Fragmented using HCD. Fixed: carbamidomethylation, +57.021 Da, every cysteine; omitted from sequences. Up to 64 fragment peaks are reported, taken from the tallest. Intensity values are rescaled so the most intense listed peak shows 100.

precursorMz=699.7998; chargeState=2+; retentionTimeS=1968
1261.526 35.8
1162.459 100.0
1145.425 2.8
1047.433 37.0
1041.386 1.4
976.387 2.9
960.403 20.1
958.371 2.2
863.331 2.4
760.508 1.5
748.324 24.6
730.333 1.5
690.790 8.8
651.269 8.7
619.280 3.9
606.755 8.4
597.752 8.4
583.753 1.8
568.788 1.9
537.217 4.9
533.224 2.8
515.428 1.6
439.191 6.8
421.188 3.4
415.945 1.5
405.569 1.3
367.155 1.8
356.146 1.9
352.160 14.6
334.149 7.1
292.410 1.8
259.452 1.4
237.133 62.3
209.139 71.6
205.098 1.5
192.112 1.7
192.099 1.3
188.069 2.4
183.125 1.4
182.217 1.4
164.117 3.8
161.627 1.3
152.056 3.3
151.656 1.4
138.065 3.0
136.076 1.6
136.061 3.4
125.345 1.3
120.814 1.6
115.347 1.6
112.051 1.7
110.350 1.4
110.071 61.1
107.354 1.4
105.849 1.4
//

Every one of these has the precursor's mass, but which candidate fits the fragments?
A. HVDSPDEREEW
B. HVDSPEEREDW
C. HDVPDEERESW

Option A: HVDSPDEREEW.

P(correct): 99%
Labelled peaks:
y1 +W: 205.098
y4 +REE: 619.280
y5 +E: 748.324
y7 +PD: 960.403
y8 +S: 1047.433
y9 +D: 1162.459
y10 +V: 1261.526
b2 +HV: 237.133
b3 +D: 352.160
b4 +S: 439.191
b6 +PD: 651.269
b10(2+): 597.752
y9-NH3: 1145.425
b3-H2O: 334.149
a2: 209.139
parent-H2O(2+): 690.790
immonium H: 110.071